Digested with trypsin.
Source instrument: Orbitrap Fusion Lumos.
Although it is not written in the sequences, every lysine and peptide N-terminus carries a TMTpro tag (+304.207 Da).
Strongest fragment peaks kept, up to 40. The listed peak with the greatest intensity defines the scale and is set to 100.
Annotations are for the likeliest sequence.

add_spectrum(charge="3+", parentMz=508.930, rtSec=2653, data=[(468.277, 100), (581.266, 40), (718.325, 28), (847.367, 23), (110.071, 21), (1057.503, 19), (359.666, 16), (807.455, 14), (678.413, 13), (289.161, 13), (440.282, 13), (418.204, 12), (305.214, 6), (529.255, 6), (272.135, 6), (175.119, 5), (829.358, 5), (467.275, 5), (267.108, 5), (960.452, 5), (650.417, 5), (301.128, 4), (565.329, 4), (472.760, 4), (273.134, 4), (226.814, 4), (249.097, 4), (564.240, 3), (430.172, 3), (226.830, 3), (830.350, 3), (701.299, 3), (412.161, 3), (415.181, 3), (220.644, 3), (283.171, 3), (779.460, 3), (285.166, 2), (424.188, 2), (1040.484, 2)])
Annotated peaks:
* 175.119 = y1 +R
* 289.161 = y2 +N
* 418.204 = y3 +E
* 581.266 = y4 +Y
* 718.325 = y5 +H
* 359.666 = y5(2+)
* 847.367 = y6 +E
* 424.188 = y6(2+)
* 960.452 = y7 +I
* 1057.503 = y8 +P
* 529.255 = y8(2+)
* 468.277 = b1 +Y
* 565.329 = b2 +P
* 678.413 = b3 +I
* 807.455 = b4 +E
* 472.760 = b5(2+) +H
* 272.135 = y2-NH3
* 564.240 = y4-NH3
* 701.299 = y5-NH3
* 829.358 = y6-H2O
* 415.181 = y6-H2O(2+)
* 1040.484 = y8-NH3
* 440.282 = a1
* 650.417 = a3
* 779.460 = a4
* 249.097 = internal-EH-H2O
* 267.108 = internal-EH
* 273.134 = internal-HY-CO
* 301.128 = internal-HY
* 412.161 = internal-EHY-H2O
* 430.172 = internal-EHY
* 110.071 = imm. H
* 305.214 = intact tag
Candidates, best first:
#1 YPIEHYENR | 0.99
PTMs: only the fixed ones
Monoisotopic mass: 1523.7693 Da
Bond coverage: 8 of 8
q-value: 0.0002